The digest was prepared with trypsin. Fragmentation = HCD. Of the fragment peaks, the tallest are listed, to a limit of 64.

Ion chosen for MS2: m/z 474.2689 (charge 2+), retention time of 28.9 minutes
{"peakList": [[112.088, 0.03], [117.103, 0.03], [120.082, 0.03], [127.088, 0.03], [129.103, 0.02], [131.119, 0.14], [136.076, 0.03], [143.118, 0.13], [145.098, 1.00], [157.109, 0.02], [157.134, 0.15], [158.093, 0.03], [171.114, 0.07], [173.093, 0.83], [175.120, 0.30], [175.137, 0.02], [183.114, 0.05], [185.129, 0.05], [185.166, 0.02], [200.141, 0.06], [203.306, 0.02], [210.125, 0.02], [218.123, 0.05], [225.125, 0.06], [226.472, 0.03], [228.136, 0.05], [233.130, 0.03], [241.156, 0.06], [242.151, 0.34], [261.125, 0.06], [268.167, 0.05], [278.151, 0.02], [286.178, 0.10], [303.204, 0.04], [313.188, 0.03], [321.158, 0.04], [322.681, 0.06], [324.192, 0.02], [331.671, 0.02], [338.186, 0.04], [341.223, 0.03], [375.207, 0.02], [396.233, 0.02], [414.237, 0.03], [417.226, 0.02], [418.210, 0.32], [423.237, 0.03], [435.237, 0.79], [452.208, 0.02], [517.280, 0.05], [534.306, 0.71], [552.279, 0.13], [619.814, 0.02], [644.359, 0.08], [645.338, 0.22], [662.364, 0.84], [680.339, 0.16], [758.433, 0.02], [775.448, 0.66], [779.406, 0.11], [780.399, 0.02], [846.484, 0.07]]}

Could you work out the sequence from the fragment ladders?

The precursor has m/z 474.2689 and charge 2+, which gives a neutral mass of 946.523 Da.

y series, C-terminal residue first, counted from water plus a proton (19.018):
y1 175.120: +156.102 = R
y2 338.186: +163.066 = Y
y3 435.237: +97.051 = P
y4 534.306: +99.069 = V
y5 662.364: +128.058 = Q
y6 775.448: +113.084 = L/I
y7 846.484: +71.036 = A
Delta (MH+ - last y): 101.05 = T

The b ladder begins at 1.007 (a proton) and is read from the N-terminus:
b2 173.093: +172.086 = a gap, perhaps A + T
b3 286.178: +113.085 = L/I
b4 414.237: +128.059 = Q

The match is TALQVPYR (calculated mass 946.524 Da). Note that the steps do not separate L from I.

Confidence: 0.99
Peak labels:
112.088,immonium R-NH3
136.076,immonium Y
145.098,a2
157.109,y1-H2O
157.134,internal AL-CO
158.093,y1-NH3
173.093,b2
175.120,y1
185.129,internal AL
200.141,internal QV-CO
228.136,internal QV
233.130,internal PY-CO
242.151,internal LQ
261.125,internal PY
268.167,b3-H2O
286.178,b3
313.188,internal ALQ
321.158,y2-NH3
338.186,y2
414.237,b4
417.226,y3-H2O
418.210,y3-NH3
435.237,y3
517.280,y4-NH3
534.306,y4
645.338,y5-NH3
662.364,y5
775.448,y6
846.484,y7